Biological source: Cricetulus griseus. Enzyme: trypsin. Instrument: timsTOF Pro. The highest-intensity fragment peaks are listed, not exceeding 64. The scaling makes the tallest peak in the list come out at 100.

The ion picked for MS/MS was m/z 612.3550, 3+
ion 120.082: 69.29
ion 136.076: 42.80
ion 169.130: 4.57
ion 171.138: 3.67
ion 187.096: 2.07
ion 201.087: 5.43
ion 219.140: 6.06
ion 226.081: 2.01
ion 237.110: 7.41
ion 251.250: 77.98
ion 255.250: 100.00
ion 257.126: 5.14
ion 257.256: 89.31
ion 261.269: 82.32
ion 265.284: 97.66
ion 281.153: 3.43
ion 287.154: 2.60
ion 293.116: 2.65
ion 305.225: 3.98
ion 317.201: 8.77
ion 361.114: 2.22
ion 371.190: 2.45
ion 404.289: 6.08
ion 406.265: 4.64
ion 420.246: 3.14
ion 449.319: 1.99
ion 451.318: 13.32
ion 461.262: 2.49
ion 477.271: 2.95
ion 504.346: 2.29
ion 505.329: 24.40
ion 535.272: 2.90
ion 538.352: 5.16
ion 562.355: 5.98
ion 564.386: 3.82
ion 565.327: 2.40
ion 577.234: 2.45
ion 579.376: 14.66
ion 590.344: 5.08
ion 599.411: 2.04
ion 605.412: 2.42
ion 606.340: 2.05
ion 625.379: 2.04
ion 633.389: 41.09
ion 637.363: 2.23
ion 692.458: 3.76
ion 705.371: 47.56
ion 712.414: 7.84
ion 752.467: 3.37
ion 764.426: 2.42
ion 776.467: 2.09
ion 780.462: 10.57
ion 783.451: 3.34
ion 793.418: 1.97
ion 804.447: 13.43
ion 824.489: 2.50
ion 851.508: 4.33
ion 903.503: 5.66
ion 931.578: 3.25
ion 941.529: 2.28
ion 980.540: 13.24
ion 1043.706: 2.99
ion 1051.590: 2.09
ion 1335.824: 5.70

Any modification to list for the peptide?
Yes, record a TMTpro tag on the N-terminus and a TMTpro tag on K10.

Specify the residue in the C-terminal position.
K, lysine.

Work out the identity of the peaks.
y1 +K(tmtpro) (451.318) | y2 +Q (579.376) | y3 +I (692.458) | y9+++ (477.271) | b1 +(tmtpro)-T (406.265) | b2 +V (505.329) | b3 +Q (633.389) | b4 +F (780.462) | b5 +A (851.508) | b6 +E (980.540) | y2-NH3 (562.355) | a4 (752.467) | imm. F (120.082) | imm. Y (136.076)

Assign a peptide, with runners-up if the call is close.
1. (tmtpro)-TVQFAEYIQK(tmtpro) | confident